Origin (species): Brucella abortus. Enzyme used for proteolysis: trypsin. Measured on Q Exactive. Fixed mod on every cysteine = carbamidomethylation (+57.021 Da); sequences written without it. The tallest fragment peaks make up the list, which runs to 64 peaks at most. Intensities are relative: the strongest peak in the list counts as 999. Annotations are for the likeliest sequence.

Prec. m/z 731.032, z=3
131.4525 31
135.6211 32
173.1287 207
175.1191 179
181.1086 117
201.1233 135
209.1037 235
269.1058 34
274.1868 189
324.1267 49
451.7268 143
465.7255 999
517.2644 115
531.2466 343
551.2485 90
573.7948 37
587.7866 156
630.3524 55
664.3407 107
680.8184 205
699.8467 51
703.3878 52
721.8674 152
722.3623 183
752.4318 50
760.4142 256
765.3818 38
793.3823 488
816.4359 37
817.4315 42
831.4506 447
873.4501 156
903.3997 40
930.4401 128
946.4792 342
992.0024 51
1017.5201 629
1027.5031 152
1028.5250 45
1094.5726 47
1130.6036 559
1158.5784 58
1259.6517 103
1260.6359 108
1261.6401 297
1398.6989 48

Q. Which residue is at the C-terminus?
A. That is arginine (R).

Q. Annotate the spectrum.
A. {"175.12": "y1+ +R", "274.19": "y2+ +V", "703.39": "y6+", "760.41": "y7+ +G", "831.45": "y8+ +A", "946.48": "y9+ +D", "1017.52": "y10+ +A", "1130.60": "y11+ +L", "1261.64": "y12+ +M", "1398.70": "y13+ +H", "699.85": "y13++", "992.00": "y18++", "1027.50": "y19++ +A", "209.10": "b2+ +HA", "324.13": "b3+ +D", "664.34": "b6+ +VQL", "793.38": "b7+ +E", "930.44": "b8+ +H", "465.73": "b8++", "531.25": "b9++ +M", "587.79": "b10++ +L", "680.82": "b12++ +AD", "181.11": "a2+", "269.11": "int HM"}

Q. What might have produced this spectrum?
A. HADVQLEHMLADAGGMQLVR
ID confidence: 99%

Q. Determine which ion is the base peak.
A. The m/z 465.7255 peak is b8++, meaning the first 8 residues (HADVQLEH), charge 2+.

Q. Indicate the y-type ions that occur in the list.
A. y1, y2, y6, y7, y8, y9, y10, y11, y12, y13, y18 and y19.

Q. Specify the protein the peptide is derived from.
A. 3-isopropylmalate dehydrogenase (leuB, Q579B1), residues 215 to 234.

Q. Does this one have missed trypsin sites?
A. It has none.